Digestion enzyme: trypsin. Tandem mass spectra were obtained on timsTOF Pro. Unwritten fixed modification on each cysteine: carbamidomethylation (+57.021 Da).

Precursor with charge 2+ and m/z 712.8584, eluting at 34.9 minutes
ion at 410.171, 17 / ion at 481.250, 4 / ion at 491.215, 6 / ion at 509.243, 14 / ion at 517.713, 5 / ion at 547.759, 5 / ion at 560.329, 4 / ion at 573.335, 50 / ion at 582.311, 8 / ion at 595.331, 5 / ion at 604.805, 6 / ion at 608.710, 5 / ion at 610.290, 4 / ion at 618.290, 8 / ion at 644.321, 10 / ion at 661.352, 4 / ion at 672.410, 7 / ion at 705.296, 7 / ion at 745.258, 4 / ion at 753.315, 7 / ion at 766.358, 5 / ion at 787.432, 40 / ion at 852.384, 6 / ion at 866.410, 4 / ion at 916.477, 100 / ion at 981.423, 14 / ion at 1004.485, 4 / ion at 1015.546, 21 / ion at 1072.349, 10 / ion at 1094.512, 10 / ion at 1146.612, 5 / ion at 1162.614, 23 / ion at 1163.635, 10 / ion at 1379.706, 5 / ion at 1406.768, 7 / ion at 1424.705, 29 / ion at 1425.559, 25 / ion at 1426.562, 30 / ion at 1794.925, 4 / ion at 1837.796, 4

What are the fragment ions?
573.34 y5
672.41 y6 +V
787.43 y7 +D
916.48 y8 +E
1015.55 y9 +V
1162.61 y10 +F
410.17 b3 +FDF
509.24 b4 +V
753.32 b6 +ED
852.38 b7 +V
1004.49 b9-H2O
481.25 a4
1424.71 p
491.22 int DFVE

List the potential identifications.
FDFVEDVGLVER
Confidence in the match: confident

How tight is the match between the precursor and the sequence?
That is an error of +2.7 ppm, since the calculated m/z is 712.8564.

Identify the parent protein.
Phosphatidic acid phosphatase type 2/haloperoxidase domain-containing protein (AM587_10012980, A0A0W8CR21), residues 220 to 231; it is shared, with other genes numbering 1.